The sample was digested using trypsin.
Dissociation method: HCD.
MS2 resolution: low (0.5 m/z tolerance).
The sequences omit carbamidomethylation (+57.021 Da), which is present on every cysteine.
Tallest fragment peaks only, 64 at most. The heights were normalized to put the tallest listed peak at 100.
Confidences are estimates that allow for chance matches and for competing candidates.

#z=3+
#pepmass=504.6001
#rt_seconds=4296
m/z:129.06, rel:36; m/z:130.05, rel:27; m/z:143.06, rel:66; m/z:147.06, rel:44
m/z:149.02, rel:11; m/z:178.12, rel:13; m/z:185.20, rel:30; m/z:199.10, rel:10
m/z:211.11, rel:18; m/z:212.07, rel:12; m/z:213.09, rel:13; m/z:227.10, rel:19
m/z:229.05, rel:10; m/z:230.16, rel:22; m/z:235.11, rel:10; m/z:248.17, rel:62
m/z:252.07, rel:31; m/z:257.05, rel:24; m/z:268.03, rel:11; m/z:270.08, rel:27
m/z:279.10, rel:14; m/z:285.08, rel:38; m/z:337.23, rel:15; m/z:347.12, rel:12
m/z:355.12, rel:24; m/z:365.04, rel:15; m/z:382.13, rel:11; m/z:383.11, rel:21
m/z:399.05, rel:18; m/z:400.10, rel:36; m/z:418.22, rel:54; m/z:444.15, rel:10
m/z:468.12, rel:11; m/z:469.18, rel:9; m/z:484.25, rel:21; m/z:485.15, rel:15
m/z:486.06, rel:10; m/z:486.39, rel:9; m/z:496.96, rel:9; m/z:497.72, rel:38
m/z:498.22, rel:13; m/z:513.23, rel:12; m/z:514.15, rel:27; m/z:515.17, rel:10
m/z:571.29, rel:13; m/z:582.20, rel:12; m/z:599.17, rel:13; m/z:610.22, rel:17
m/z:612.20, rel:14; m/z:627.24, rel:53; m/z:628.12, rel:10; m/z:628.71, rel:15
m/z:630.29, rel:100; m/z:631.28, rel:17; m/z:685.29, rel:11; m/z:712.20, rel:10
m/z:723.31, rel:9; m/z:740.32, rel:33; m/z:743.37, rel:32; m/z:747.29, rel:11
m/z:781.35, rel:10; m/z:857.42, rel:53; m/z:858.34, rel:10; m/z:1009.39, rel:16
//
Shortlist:
1. (+43.01)-VLDFHNLPDGITK: 80%
2. other: 20%
Fragment matches:
  630.29 y6
  143.06 b1
  248.17 y2
  418.22 y4
  857.42 y8
  627.24 a5
  147.06 y1
  497.72 y9²⁺
  129.06 y1-H2O
  743.37 y7
  631.28 y6 M+1
  628.71 y11²⁺
  571.29 y10²⁺
  685.29 y12²⁺
  858.34 y8 M+1